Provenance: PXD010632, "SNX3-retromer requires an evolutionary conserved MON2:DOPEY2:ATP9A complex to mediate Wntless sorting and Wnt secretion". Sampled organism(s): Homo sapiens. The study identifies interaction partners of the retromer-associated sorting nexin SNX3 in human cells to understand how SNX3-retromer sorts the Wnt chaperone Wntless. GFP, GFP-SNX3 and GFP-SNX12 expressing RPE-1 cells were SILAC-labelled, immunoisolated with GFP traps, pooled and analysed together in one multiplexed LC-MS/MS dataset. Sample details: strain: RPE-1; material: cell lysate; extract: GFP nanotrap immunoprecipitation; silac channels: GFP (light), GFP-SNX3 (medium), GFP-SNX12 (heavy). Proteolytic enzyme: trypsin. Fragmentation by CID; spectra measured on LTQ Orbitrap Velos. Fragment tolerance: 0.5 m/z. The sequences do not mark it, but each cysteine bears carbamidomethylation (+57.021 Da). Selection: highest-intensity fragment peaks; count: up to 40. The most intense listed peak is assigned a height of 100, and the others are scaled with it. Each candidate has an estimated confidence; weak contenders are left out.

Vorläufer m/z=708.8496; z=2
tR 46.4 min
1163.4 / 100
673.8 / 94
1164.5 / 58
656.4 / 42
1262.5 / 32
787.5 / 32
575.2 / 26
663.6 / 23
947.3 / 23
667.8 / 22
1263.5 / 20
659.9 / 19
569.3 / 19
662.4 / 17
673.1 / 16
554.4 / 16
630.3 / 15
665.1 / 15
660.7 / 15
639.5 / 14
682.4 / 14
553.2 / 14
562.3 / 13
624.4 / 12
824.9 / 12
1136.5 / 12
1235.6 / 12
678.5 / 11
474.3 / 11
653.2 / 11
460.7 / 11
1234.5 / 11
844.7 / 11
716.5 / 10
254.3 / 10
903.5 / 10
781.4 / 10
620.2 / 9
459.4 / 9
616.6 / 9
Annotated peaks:
y2	254.3
y5	630.3
b5	553.2
b6	624.4
b7	787.5
b8	947.3
b8²⁺	474.3
b10	1163.4
b11	1262.5
y11-H2O²⁺	656.4
b10 isotope	1164.5
b11 isotope	1263.5
Top candidate: SALR[+10.0083]DAYCSEVK[+8.0142] (99%)
Formula: C46[13C]12H95N11[15N]6O21S | Theoretical neutral mass: 1415.6834 Da | Precursor mass error: +0.9 ppm | Bonds covered: 6 of 11 | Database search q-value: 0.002 | From protein: Microtubule-associated protein 1B (MAP1B, P46821) | Protein positions: 1221-1232 | Organism: Homo sapiens | Measured neutral mass: 1415.685 Da | Stretches of unproven order: S1-D5, S9-E10